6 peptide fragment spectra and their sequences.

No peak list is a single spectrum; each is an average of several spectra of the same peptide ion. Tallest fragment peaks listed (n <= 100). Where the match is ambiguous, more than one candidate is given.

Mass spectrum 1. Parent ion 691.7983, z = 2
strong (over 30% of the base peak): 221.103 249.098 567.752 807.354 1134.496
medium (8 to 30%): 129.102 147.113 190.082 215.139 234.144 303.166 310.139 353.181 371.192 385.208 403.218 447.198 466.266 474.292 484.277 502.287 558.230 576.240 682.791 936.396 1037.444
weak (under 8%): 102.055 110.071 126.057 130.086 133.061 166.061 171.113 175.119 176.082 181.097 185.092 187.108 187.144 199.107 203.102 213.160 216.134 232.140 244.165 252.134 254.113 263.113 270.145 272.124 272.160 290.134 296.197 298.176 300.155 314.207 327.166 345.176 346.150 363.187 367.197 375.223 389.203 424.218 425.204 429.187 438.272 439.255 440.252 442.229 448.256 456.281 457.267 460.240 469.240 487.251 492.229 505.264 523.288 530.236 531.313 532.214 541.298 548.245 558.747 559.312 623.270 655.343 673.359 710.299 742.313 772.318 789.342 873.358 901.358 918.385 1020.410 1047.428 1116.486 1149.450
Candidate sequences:
* Q(-17.03)HPTEPSMEESK (confidence 0.99)
Elemental formula: C57H87N15O23S
Intensity explained: 62%
Matched peaks: b2 = 249.098 | y7 = 807.354 | y10 = 1134.496 | a2 = 221.103 | y10^2 = 567.752 | b5-18 = 558.230 | b5 = 576.240 | y2 = 234.144 | y9 = 1037.444 | y8 = 936.396 | y1-18 = 129.102 | y1 = 147.113 | precursor-18^2 = 682.791 | b4 = 447.198 | PT internal = 199.107 | b4-18 = 429.187 | PT-28 internal = 171.113 | y3-18 = 345.176 | y10-18 = 1116.486 | y8-18 = 918.385 | y3 = 363.187 | immonium H = 110.071 | PS internal = 185.092 | PT-18 internal = 181.097 | y4 = 492.229 | b10 = 1149.450 | b9 = 1020.410 | a5 = 548.245 | y1-17 = 130.086 | y7-18 = 789.342 | b3 = 346.150 | y10-18^2 = 558.747 | y6 = 710.299 | immonium E = 102.055 | y5 = 623.270 | y2-18 = 216.134 | b7-18 = 742.313 | PTEP internal = 425.204 | b8-18 = 873.358

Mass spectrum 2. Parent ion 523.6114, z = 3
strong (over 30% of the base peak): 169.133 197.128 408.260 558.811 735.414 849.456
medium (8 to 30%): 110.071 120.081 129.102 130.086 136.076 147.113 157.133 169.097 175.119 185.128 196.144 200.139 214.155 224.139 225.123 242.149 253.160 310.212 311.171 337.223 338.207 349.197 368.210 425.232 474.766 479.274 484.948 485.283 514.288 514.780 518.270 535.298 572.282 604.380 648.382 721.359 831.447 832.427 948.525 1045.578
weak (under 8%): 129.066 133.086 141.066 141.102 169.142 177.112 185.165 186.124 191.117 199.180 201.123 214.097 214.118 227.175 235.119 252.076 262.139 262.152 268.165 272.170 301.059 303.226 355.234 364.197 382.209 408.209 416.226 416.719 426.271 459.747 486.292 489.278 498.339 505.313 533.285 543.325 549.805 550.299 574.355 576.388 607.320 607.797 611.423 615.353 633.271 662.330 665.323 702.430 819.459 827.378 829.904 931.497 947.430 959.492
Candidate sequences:
* QLLAPVNSIS(+79.97)RYK (confidence 0.99)
Elemental formula: C67H114N19O22P
Intensity explained: 67%
Matched peaks: y7-98 = 849.456 | b4-18 = 408.260 | PV internal = 197.128 | PV-28 internal = 169.133 | y6-98 = 735.414 | y10-98^2 = 558.811 | a2 = 214.155 | b3-17 = 338.207 | y8-98 = 948.525 | y5-98 = 648.382 | y4-98 = 535.298 | LA-28 internal = 157.133 | y7-98^2 = 425.232 | y1 = 147.113 | b2-18 = 224.139 | b6-18 = 604.380 | immonium Y = 136.076 | y1-18 = 129.102 | y9-98 = 1045.578 | b3-18 = 337.223 | PVN internal = 311.171 | b2 = 242.149 | y8-98^2 = 474.766 | AP internal = 169.097 | y6-98^2 = 368.210 | y9^2 = 572.282 | y1-17 = 130.086 | LA internal = 185.128 | b2-17 = 225.123 | APVN internal = 382.209 | AP-28 internal = 141.102 | VN internal = 214.118 | b5-18 = 505.313 | y11-98^2 = 615.353 | y7 = 947.430 | LL-28 internal = 199.180 | b4 = 426.271 | SI internal = 201.123 | y4 = 633.271 | LL internal = 227.175 | APV internal = 268.165 | VN-28 internal = 186.124 | b3 = 355.234 | y10^2 = 607.797

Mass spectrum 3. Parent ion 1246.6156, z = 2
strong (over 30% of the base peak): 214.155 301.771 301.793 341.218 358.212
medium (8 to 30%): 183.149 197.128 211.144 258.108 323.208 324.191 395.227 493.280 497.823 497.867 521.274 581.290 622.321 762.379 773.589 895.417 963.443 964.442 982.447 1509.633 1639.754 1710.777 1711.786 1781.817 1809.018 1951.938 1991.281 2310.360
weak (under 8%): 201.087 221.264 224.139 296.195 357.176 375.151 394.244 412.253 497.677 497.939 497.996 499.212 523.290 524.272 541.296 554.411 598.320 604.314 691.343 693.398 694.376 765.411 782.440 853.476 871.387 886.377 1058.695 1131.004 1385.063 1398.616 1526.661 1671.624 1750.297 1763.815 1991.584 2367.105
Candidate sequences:
* QLVAEGIAAIQC(+57.02)GAFHNTTGGLTY (confidence 0.90)
Elemental formula: C109H170N30O35S
Intensity explained: 38%
Matched peaks: a2 = 214.155 | b3 = 341.218 | y17 = 1781.817 | AEG internal = 258.108 | y16 iso1 = 1711.786 | b3-17 = 324.191 | b6-17 = 581.290 | y19 = 1951.938 | y14-17 = 1509.633 | y15 = 1639.754 | y16 = 1710.777 | y9 = 963.443 | b3-18 = 323.208 | b4-17 = 395.227 | b5 = 541.296 | b7-17 = 694.376 | b8 = 782.440 | b2-18 = 224.139 | VAEG internal = 357.176 | b5-17 = 524.272 | b9 = 853.476 | y14 = 1526.661 | y13 = 1398.616 | b17-17 = 1763.815 | b8-17 = 765.411 | b5-18 = 523.290 | b7-18 = 693.398 | b6 = 598.320 | b4 = 412.253 | b4-18 = 394.244

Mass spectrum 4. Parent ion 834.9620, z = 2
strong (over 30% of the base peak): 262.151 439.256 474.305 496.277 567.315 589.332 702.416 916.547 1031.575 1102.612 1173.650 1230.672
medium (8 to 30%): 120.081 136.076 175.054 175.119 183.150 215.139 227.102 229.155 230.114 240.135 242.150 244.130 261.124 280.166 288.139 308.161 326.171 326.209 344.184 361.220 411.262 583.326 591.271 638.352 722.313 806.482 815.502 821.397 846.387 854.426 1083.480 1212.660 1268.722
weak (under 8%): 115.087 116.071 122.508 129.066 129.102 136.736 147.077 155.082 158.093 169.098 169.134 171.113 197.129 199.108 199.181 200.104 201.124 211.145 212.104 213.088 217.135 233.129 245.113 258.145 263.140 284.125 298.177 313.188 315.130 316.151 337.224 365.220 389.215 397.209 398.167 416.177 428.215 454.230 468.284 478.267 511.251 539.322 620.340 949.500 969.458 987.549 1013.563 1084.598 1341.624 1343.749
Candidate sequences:
* Q(-17.03)TLLGAADTLIDLVSR (confidence 0.99)
Elemental formula: C73H125N19O25
Intensity explained: 67%
Matched peaks: y12 = 1230.672 | b5 = 496.277 | y10 = 1102.612 | y9 = 1031.575 | b4 = 439.256 | y8 = 916.547 | b6 = 567.315 | y5 = 589.332 | y6 = 702.416 | y2 = 262.151 | y4 = 474.305 | y11 = 1173.650 | a4 = 411.262 | b3 = 326.171 | y7 = 815.502 | b3-18 = 308.161 | y1 = 175.119 | b7 = 638.352 | y3 = 361.220 | b9 = 854.426 | LGA internal = 242.150 | TL internal = 215.139 | y12-18 = 1212.660 | b5-18 = 478.267 | y10-18 = 1084.598 | y9-18 = 1013.563 | b10-18 = 949.500 | a5 = 468.284 | LG internal = 171.113 | TL-18 internal = 197.129 | b7-18 = 620.340 | a3 = 298.177 | GAAD internal = 315.130 | b2 = 213.088 | y13 = 1343.749 | a6 = 539.322 | GA internal = 129.066 | GAA internal = 200.104 | LGAA internal = 313.188 | y1-17 = 158.093

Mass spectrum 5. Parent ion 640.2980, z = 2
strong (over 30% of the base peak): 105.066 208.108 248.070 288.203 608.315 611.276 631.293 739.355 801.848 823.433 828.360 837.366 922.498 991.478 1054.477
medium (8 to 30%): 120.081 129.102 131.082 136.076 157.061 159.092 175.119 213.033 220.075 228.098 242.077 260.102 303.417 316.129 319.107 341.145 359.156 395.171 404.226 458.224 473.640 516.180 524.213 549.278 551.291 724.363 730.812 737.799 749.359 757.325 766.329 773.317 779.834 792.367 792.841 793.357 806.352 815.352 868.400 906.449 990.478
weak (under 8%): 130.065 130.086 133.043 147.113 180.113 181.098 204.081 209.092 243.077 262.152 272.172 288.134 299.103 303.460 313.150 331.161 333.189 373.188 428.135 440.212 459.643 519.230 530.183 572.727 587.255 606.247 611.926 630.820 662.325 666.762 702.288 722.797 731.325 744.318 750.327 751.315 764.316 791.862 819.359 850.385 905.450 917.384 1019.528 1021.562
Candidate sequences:
* QPWEMGFAASR (confidence 0.99)
Elemental formula: C57H82N16O16S
Intensity explained: 26%
Matched peaks: precursor-18^2 = 631.293 | y6 = 608.315 | y7 = 739.355 | b2-18 = 208.108 | y9 = 1054.477 | immonium W = 159.092 | y1 = 175.119 | b3-17 = 395.171 | y8 = 868.400 | y4 = 404.226 | immonium F = 120.081 | b4-17 = 524.213 | y5 = 551.291 | b2-17 = 209.092 | y2 = 262.152 | y9-17^2 = 519.230 | y3 = 333.189 | y8-18 = 850.385

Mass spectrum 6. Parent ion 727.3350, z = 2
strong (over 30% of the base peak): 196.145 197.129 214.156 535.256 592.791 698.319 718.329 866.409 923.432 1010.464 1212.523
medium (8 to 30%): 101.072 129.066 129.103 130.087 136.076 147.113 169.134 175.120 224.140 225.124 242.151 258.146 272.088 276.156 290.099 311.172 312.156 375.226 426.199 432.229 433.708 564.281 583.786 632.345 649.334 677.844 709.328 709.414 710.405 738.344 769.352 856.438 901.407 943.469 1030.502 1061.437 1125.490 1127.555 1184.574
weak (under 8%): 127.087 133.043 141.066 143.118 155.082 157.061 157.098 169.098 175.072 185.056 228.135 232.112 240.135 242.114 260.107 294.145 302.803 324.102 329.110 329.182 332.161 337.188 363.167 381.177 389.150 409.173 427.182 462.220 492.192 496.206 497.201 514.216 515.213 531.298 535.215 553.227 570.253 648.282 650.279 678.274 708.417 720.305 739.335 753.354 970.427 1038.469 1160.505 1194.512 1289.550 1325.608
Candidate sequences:
* QLSDSGPAYC(+57.02)VEK (confidence 0.99)
Elemental formula: C61H96N16O23S
Intensity explained: 65%
Matched peaks: a2 = 214.156 | y11 = 1212.523 | y7 = 866.409 | y8 = 923.432 | y9 = 1010.464 | y4 = 535.256 | precursor-18^2 = 718.329 | y5 = 698.319 | y1 = 147.113 | b2-17 = 225.124 | b2 = 242.151 | y10 = 1125.490 | b2-18 = 224.140 | y1-18 = 129.103 | y2-18 = 258.146 | y2 = 276.156 | y7^2 = 433.708 | b4-18 = 426.199 | b3-17 = 312.156 | y1-17 = 130.087 | y3 = 375.226 | y6 = 769.352 | b8-18 = 738.344 | SDS internal = 290.099 | b9-18 = 901.407 | SDS-18 internal = 272.088 | immonium Y = 136.076 | b10-18 = 1061.437 | a1 = 101.072 | b3-18 = 311.172 | b3 = 329.182 | b5-17 = 514.216 | b4-17 = 427.182 | GP internal = 155.082 | PAYC(+57.02) internal = 492.192 | immonium C(cam) = 133.043 | PAY internal = 332.161 | YC(+57.02) internal = 324.102 | GP-28 internal = 127.087 | y12 = 1325.608 | PA internal = 169.098 | b12-18 = 1289.550 | y11-18 = 1194.512 | PAYC(+57.02)VE internal = 720.305 | C(+57.02)VE internal = 389.150 | b6-18 = 570.253 | C(+57.02)V internal = 260.107 | b5-17 iso1 = 515.213 | b8-17 = 739.335 | b11-18 = 1160.505 | C(+57.02)V-28 internal = 232.112 | SGP internal = 242.114 | y8^2 = 462.220

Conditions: The sample is from Escherichia coli. Precursor fragmentation: HCD.